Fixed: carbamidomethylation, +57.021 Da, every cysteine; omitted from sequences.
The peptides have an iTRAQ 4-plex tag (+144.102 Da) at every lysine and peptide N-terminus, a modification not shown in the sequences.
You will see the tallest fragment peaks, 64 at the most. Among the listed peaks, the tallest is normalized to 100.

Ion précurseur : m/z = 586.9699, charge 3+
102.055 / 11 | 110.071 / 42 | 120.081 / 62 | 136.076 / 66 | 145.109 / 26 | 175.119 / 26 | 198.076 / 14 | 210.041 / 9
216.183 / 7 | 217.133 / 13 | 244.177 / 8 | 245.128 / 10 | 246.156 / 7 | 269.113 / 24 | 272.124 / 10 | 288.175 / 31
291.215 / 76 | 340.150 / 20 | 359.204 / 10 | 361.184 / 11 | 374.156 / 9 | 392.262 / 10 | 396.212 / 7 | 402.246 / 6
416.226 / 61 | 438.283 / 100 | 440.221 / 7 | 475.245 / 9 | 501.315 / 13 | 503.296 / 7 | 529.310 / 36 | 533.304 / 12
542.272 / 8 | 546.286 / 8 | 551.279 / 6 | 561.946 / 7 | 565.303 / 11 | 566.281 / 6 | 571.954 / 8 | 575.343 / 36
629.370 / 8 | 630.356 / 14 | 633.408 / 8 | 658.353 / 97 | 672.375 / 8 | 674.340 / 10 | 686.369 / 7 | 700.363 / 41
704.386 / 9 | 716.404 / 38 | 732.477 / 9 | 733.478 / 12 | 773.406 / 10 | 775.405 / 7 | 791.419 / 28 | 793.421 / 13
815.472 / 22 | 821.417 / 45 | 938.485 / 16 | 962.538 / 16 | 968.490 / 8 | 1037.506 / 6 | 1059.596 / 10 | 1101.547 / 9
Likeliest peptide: VGDLEYFSEHFK (firm)
Formula: C77[13C]6H119N17[15N]2O23
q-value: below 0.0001
Measured neutral mass: 1757.888 Da
Residues whose order the peaks leave open: G2-D3
What each peak is: 102.055 imm(E); 110.071 imm(H); 120.081 imm(F); 136.076 imm(Y); 145.109 tag ion; 216.183 a1+; 244.177 b1+; 288.175 y3++; 291.215 y1+; 396.212 y5++; 416.226 b3+; 438.283 y2+; 501.315 a4+; 529.310 b4+; 542.272 y7-H2O++; 551.279 y7++; 575.343 y3+; 630.356 a5+; 658.353 b5+; 686.369 y4-H2O+; 704.386 y4+; 773.406 y5-H2O+; 791.419 y5+; 793.421 a6+; 821.417 b6+; 938.485 y6+; 968.490 b7+; 1037.506 b8-H2O+; 1101.547 y7+

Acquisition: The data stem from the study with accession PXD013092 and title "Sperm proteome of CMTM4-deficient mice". Sample organism: Mus musculus. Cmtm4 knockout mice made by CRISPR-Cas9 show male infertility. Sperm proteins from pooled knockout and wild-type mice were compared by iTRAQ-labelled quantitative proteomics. Conditions of this sample: material: sperm; itraq mix: Cmtm4 knockout and wild type. Proteins were subjected to digestion with trypsin. Instrument: Q Exactive.